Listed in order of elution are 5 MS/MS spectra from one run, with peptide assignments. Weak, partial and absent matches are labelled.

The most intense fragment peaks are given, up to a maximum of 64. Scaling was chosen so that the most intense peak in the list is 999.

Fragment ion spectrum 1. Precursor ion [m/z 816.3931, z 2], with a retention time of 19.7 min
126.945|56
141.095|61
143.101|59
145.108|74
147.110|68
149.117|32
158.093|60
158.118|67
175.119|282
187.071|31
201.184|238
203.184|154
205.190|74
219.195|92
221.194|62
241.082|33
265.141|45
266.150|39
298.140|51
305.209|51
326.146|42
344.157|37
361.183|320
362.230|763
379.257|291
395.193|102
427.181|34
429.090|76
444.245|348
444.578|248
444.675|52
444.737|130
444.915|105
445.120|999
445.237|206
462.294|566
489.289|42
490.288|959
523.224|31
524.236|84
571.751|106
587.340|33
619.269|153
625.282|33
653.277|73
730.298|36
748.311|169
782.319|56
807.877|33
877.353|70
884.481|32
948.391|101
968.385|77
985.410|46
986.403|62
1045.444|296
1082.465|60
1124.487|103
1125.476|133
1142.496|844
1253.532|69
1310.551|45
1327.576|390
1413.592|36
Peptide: [+304.2054]-GQPPAEEEEGER
Assignment confidence: confident
Precursor mass error: -1.5 ppm
Backbone bonds with an ion: 9 of 11
Peak identities: 175.119 = y1, 361.183 = y3, 619.269 = y5, 748.311 = y6, 877.353 = y7, 948.391 = y8, 1045.444 = y9, 523.224 = y9++, 1142.496 = y10, 571.751 = y10++, 362.230 = b1, 490.288 = b2, 587.340 = b3, 884.481 = b6, 158.093 = y1-NH3, 344.157 = y3-NH3, 730.298 = y6-H2O, 1124.487 = y10-H2O, 1125.476 = y10-NH3, 1253.532 = y11-NH3, 462.294 = a2, 807.877 = precursor-NH3++, 187.071 = int(EG), 266.150 = int(PPA), 298.140 = int(PAE), 395.193 = int(PPAE), 427.181 = int(PAEE), 524.236 = int(PPAEE), 653.277 = int(PPAEEE), 305.209 = whole tag

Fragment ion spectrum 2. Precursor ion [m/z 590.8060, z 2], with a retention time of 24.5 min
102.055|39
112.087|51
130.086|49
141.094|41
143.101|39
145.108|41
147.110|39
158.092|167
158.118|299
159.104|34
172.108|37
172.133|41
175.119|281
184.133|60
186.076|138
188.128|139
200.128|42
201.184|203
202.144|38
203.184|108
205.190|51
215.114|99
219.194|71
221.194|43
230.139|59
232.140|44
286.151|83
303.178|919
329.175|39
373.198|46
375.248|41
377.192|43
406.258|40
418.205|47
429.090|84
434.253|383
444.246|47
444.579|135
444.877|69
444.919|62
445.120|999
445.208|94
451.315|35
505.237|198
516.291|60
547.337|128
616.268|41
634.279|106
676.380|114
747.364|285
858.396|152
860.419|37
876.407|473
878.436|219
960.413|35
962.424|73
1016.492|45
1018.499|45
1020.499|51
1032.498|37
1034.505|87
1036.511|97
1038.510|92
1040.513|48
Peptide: [+304.2054]-ELESDAGR
Assignment confidence: confident
Precursor mass error: -5.4 ppm
Backbone bonds with an ion: 7 of 7
Peak identities: 175.119 = y1, 232.140 = y2, 303.178 = y3, 418.205 = y4, 505.237 = y5, 634.279 = y6, 747.364 = y7, 434.253 = b1, 547.337 = b2, 676.380 = b3, 878.436 = b5, 158.092 = y1-NH3, 215.114 = y2-NH3, 286.151 = y3-NH3, 616.268 = y6-H2O, 406.258 = a1, 102.055 = imm. E, 112.087 = imm. R-NH3

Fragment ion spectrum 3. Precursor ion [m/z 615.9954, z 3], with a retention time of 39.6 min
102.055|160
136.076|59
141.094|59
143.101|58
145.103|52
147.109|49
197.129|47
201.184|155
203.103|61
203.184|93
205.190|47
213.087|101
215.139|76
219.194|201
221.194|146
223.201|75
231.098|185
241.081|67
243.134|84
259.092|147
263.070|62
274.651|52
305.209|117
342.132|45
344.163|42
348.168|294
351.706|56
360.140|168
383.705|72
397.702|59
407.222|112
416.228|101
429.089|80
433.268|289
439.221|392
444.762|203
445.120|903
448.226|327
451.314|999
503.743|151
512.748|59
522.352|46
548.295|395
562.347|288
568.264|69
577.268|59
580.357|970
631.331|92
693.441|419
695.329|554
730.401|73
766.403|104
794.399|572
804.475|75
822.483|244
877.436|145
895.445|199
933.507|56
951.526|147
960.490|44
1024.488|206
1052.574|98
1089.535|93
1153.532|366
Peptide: [+304.2054]-QDM[+15.9949]VTEELEK[+304.2054]
Assignment confidence: confident
Precursor mass error: -0.4 ppm
Backbone bonds with an ion: 9 of 9
Peak identities: 451.314 = y1, 580.357 = y2, 693.441 = y3, 822.483 = y4, 951.526 = y5, 1052.574 = y6, 433.268 = b1, 548.295 = b2, 695.329 = b3, 794.399 = b4, 895.445 = b5, 1024.488 = b6, 1153.532 = b7, 562.347 = y2-H2O, 804.475 = y4-H2O, 933.507 = y5-H2O, 631.331 = b3-CH4SO, 730.401 = b4-CH4SO, 877.436 = b5-H2O, 960.490 = b6-CH4SO, 1089.535 = b7-CH4SO, 766.403 = a4, 203.103 = int(TE-CO), 213.087 = int(TE-H2O), 215.139 = int(EL-CO), 231.098 = int(TE), 241.081 = int(EE-H2O), 243.134 = int(EL), 259.092 = int(EE), 263.070 = int(DM[+15.9949]), 342.132 = int(TEE-H2O), 360.140 = int(TEE), 102.055 = imm. E, 305.209 = whole tag

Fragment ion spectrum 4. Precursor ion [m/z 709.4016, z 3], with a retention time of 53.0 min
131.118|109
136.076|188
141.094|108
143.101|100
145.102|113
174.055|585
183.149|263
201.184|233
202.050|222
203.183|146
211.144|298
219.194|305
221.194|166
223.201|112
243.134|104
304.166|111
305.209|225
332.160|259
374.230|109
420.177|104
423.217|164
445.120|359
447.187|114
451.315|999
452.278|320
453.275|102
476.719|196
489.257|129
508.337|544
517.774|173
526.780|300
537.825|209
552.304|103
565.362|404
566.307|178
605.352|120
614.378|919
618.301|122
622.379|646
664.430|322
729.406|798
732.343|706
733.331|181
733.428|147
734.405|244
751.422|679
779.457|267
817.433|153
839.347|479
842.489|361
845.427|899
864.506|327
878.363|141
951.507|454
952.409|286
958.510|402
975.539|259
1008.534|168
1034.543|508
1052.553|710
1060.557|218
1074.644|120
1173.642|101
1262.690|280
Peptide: [+304.2054]-FIVDGDTPLIENGK[+304.2054]
Assignment confidence: confident
Precursor mass error: -2.4 ppm
Backbone bonds with an ion: 11 of 13
Peak identities: 451.315 = y1, 508.337 = y2, 622.379 = y3, 751.422 = y4, 864.506 = y5, 1074.644 = y7, 537.825 = y7++, 452.278 = b1, 565.362 = b2, 664.430 = b3, 779.457 = b4, 951.507 = b6, 1052.553 = b7, 1262.690 = b9, 605.352 = y3-NH3, 734.405 = y4-NH3, 1034.543 = b7-H2O, 453.275 = int(PLIE), 305.209 = whole tag

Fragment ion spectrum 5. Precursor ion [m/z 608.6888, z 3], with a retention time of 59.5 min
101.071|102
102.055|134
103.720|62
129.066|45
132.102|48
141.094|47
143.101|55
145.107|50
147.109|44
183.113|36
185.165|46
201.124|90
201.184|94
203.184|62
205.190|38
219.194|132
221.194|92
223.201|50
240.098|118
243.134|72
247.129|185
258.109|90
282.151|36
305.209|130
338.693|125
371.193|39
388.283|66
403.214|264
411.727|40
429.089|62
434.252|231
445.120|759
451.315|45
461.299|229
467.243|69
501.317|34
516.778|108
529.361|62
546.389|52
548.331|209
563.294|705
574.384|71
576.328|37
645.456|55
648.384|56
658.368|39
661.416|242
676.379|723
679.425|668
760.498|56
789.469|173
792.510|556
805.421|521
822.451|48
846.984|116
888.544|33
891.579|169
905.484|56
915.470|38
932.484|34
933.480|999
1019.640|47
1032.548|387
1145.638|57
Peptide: [+304.2054]-ENMPVGTNILK[+304.2054]
Assignment confidence: possible
Also possible: [+304.2054]-RSRYTYLEK[+304.2054] [unlikely]
Peak identities, taking the likeliest candidate: 451.315 = y1, 434.252 = b1, 932.484 = b6, 546.389 = y2-H2O, 915.470 = b6-NH3, 102.055 = imm. E, 305.209 = whole tag

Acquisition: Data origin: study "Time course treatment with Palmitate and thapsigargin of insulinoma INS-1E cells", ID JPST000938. The sample was taken from Rattus rattus. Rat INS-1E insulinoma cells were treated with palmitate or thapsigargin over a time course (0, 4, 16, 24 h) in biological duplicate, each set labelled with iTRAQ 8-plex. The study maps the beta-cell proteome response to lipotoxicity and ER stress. The sample: material: INS-1E insulinoma cells; strain: INS-1E. The digesting enzyme was trypsin. Fragmentation: HCD; instrument: LTQ Orbitrap Velos.